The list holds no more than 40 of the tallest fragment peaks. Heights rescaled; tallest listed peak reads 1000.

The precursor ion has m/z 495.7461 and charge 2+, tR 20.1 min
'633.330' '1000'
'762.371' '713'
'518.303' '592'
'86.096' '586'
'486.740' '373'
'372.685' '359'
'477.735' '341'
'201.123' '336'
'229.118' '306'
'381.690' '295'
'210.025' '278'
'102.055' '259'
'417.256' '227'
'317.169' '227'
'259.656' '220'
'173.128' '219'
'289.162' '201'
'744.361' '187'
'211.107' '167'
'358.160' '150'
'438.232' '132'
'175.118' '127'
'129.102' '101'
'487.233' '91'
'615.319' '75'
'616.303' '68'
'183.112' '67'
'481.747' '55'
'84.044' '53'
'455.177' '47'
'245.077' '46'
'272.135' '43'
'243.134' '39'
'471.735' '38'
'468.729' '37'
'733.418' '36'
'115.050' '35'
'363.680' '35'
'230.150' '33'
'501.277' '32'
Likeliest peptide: (fo)-SLEDTKNR
Probability correct: 0.85
Mods: formylation on the N-terminus
Backbone bonds with an ion: 7 of 7
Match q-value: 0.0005
From protein: Keratin, type I cytoskeletal 9 (KRT9, P35527)
Organism: Homo sapiens
Measured neutral mass: 989.478 Da
Order not shown by the fragments: none
Peak identities: 84.04 imm. E-H2O, 86.10 imm. L/I, 102.06 imm. E, 175.12 y1, 201.12 a2, 211.11 b2-H2O, 229.12 b2, 230.15 TK internal, 243.13 LE internal, 245.08 ED internal, 259.66 y4++, 272.14 y2-NH3, 289.16 y2, 317.17 y5++, 358.16 b3, 372.69 y6-H2O++, 381.69 y6++, 417.26 y3, 438.23 y7++, 455.18 b4-H2O, 486.74 parent-H2O++, 487.23 parent-NH3++, 501.28 y4-NH3, 518.30 y4, 615.32 y5-H2O, 616.30 y5-NH3, 633.33 y5, 744.36 y6-H2O, 762.37 y6

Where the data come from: Derived from Mus musculus. The peptides result from digestion with trypsin. Peptides were fragmented with HCD and the spectra were recorded on Orbitrap Eclipse.